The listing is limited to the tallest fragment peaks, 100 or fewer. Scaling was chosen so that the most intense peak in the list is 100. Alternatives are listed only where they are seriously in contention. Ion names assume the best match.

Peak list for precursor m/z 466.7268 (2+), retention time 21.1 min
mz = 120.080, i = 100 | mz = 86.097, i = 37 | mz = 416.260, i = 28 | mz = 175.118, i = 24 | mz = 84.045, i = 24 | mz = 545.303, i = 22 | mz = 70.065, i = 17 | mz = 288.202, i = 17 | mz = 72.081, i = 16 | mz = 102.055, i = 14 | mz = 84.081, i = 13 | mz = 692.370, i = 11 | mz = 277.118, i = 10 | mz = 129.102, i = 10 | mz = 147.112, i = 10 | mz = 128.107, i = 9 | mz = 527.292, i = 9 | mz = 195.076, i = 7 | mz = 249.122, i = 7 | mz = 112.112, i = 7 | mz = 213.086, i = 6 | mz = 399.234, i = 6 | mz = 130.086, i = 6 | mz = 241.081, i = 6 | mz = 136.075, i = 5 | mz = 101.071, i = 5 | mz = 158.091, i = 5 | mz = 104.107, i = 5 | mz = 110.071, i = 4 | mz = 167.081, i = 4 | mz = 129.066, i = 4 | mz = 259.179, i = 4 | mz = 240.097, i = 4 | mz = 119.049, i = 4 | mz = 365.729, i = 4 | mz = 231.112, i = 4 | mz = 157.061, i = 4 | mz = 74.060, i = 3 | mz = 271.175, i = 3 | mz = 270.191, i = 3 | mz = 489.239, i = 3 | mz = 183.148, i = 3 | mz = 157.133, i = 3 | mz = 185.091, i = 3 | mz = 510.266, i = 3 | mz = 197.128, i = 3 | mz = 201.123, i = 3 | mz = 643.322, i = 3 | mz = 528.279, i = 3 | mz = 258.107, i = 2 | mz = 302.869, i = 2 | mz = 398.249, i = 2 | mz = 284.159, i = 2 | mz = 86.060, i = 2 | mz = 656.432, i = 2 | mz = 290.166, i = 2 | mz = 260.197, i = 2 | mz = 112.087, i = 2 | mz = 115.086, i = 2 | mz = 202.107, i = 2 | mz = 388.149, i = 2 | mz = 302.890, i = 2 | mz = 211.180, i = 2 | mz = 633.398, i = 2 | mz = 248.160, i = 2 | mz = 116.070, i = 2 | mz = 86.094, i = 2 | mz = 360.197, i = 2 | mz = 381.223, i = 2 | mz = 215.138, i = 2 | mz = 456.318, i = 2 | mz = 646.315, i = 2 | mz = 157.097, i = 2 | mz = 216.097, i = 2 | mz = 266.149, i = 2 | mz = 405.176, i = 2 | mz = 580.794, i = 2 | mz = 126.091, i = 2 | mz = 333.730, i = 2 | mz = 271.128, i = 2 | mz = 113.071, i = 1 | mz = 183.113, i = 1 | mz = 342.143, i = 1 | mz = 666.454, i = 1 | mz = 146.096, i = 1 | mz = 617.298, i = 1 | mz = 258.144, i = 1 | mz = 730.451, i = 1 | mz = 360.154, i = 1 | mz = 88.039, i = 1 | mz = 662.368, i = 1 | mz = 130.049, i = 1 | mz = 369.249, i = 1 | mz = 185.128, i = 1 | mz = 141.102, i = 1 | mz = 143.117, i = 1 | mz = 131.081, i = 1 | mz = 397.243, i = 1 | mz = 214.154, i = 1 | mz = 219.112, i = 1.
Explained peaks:
mz,ion
175.118,y1
288.202,y2
416.260,y3
545.303,y4
692.370,y5
241.081,b2
388.149,b3
158.091,y1-NH3
270.191,y2-H2O
271.175,y2-NH3
398.249,y3-H2O
399.234,y3-NH3
527.292,y4-H2O
528.279,y4-NH3
84.045,a1
213.086,a2
360.154,a3
240.097,internal EQ-H2O
249.122,internal EF-CO
258.107,internal EQ
277.118,internal EF
405.176,internal FEQ
86.097,L/I immonium
101.071,Q immonium
102.055,E immonium
112.087,R-NH3 immonium
120.080,F immonium
Potential peptides:
* [Gln->pyro-Glu]-QEFEQLR (secure)
Modified residues: cyclisation to pyroglutamate on the N-terminus; Share of listed intensity explained: 60%; Backbone bonds with an ion: 5 of 6; Source protein: Nexilin (Nexn, Q7TPW1); Location: 337-343; Observed mass: 931.439 Da

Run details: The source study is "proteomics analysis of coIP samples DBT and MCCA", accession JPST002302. Organism of origin: Mus musculus. The proteins had been digested by trypsin. Instrument: Q Exactive (fragmentation by HCD).